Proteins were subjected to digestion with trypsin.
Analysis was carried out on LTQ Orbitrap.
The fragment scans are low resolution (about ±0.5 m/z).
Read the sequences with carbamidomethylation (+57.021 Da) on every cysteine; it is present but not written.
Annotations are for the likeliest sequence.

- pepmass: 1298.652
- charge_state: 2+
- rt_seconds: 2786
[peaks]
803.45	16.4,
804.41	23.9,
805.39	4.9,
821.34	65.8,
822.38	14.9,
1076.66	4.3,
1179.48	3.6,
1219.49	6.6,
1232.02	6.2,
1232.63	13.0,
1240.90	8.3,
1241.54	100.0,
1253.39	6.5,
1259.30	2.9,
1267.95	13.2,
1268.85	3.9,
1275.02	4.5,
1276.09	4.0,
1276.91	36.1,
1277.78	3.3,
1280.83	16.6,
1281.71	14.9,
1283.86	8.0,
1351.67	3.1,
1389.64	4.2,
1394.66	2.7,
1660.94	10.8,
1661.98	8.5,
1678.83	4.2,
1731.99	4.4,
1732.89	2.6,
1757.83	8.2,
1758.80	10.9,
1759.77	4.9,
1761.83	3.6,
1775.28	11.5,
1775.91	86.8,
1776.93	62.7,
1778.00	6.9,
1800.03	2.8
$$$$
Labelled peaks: none
ID: no confident match
Precursor neutral mass: 2595.289 Da